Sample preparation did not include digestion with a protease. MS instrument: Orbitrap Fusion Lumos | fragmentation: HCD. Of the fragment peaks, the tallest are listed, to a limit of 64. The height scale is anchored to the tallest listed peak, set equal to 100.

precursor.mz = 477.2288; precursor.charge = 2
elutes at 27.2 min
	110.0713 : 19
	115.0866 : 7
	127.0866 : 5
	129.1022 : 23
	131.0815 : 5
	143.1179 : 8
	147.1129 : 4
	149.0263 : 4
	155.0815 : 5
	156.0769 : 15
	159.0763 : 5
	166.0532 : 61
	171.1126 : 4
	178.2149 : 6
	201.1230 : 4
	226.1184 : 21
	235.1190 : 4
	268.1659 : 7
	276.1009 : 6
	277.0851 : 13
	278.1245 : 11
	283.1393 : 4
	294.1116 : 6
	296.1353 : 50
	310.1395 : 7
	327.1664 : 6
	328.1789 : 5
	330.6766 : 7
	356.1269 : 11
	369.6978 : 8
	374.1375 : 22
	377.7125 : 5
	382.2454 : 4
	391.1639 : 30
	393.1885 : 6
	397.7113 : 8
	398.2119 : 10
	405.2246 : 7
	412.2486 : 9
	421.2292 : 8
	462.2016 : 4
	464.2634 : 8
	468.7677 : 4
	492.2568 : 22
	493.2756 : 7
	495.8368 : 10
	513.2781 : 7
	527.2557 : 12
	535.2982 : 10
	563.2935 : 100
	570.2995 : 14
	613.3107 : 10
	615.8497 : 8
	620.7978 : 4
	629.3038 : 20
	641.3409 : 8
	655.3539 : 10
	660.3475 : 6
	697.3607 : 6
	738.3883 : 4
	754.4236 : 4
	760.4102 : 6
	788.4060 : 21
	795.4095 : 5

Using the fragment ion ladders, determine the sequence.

Precursor (2+) at m/z 477.2288: neutral mass 952.443 Da.

y ions, from the C-terminus, starting at water plus a proton (19.018):
y1 166.0532: +147.0354 = M(+15.99)
y2 294.1116: +128.0584 = Q
y3 391.1639: +97.0523 = P
y4 462.2016: +71.0377 = A
Step from the final y ion to the whole peptide (MH+): 491.25 = an open gap

b ions, from the N-terminus, starting at a proton (1.007):
b2 159.0763: +158.0690 = a gap, perhaps A + S, or G + T
b3 296.1353: +137.0590 = H
b4 393.1885: +97.0532 = P
b5 492.2568: +99.0683 = V
b6 563.2935: +71.0367 = A
b7 660.3475: +97.0540 = P
b8 788.4060: +128.0585 = Q
The gap from the last b ion to the whole peptide (MH+, less water) is 147.03, which corresponds to M(+15.99)

What the steps support is [158.0690]HPVAPQM[Oxidation]; they leave the rest open.

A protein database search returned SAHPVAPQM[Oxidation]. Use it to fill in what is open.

SA accounts for the 158.0690 gap (calc. 158.069).
Calculated mass 952.444 Da; observed 952.443 Da.

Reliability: 0.99
What each peak is: 110.0713 H immonium; 131.0815 a2; 143.1179 internal VA-CO; 159.0763 b2; 166.0532 y1; 171.1126 internal VA; 226.1184 internal PQ; 235.1190 internal HP; 268.1659 internal PVA; 276.1009 y2-H2O; 277.0851 y2-NH3; 278.1245 b3-H2O; 294.1116 y2; 296.1353 b3; 327.1664 y3-CH4SO; 330.6766 b7++; 374.1375 y3-NH3; 391.1639 y3; 393.1885 b4; 405.2246 internal AHPV; 462.2016 y4; 464.2634 a5; 492.2568 b5; 493.2756 internal PVAPQ; 535.2982 a6; 563.2935 b6; 660.3475 b7; 760.4102 a8; 788.4060 b8